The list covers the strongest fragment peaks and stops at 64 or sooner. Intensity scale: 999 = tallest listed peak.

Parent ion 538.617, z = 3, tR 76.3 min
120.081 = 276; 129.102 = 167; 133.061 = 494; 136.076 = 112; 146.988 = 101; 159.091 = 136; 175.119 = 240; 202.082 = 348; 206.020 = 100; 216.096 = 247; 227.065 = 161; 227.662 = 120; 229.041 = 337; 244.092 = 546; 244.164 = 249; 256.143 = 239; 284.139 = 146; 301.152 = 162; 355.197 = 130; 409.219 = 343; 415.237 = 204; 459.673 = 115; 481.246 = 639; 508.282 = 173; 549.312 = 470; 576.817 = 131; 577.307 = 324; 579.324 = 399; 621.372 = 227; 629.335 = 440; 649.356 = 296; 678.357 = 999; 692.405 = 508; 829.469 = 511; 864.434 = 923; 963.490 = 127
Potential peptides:
1. DQLSQNVHALVSFR: 0.99
PTMs: none; Calculated monoisotopic mass: 1612.8322 Da; Explained intensity: 39%; Bond coverage: 8 of 13; Neutral mass: 1612.829 Da; Stretches of unproven order: D1-Q2, S4-V7, S12-F13
Fragment matches: imm F = 120.081 | y1 = 175.119 | a2 = 216.096 | b2-NH3 = 227.065 | b2 = 244.092 | y3 = 409.219 | y7++ = 415.237 | y4 = 508.282 | y10-H2O++ = 576.817 | y10-NH3++ = 577.307 | y5 = 621.372 | y11++ = 629.335 | y6 = 692.405 | y7 = 829.469

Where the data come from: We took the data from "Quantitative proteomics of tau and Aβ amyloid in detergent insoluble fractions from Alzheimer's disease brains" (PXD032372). Material from Homo sapiens was analysed. Cleavage enzyme: trypsin. Fragment spectra were generated by HCD and measured on Orbitrap Eclipse.